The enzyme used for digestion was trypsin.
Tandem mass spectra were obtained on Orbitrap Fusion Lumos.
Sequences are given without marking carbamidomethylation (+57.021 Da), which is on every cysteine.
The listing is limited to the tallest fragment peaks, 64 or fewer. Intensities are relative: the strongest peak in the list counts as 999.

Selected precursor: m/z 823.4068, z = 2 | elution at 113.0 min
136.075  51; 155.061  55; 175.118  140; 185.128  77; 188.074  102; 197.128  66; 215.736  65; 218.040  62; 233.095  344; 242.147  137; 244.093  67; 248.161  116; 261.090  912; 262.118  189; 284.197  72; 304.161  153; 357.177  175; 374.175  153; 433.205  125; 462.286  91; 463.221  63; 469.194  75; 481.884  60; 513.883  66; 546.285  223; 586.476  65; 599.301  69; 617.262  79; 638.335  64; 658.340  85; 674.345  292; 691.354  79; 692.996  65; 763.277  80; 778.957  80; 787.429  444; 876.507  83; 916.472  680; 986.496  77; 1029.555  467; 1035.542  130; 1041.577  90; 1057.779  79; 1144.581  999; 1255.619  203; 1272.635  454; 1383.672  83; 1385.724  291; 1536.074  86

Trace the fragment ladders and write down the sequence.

Taking the precursor at m/z 823.4068 with its charge of 2+, we get a neutral mass of 1644.799 Da.

y ladder from the C-terminus, baseline water + proton = 19.018:
y1 175.118: +156.100 = R
y2 304.161: +129.043 = E
y3 433.205: +129.044 = E
y4 546.285: +113.080 = L/I
y5 674.345: +128.060 = Q
y6 787.429: +113.084 = L/I
y7 916.472: +129.043 = E
y8 1029.555: +113.083 = L/I
y9 1144.581: +115.026 = D
y10 1272.635: +128.054 = Q
y11 1385.724: +113.089 = L/I
Difference between MH+ and the last y ion: 260.08 = maybe E + M; order not shown

b ladder from the N-terminus, baseline proton = 1.007:
b2 261.090: +260.083 = maybe E + M; order not shown
b3 374.175: +113.085 = L/I
b5 617.262: +243.087 = maybe D + Q, or E + N, or G + W; order not shown

Partial sequence: [260.083]LQDLELQLEER. Any L could be I.

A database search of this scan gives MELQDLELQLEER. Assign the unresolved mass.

The gap of 260.083 is ME, calculated 260.083.
Peptide mass: 1644.803 Da (calculated).

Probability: 99%
What each peak is:
y1 175.118
y2 304.161
y3 433.205
y4 546.285
y5 674.345
y6 787.429
y7 916.472
y8 1029.555
y9 1144.581
y10 1272.635
y11 1385.724
b2 261.090
b3 374.175
b5 617.262
y10-NH3 1255.619
a2 233.095
internal LQ 242.147
internal QD 244.093
internal LQD 357.177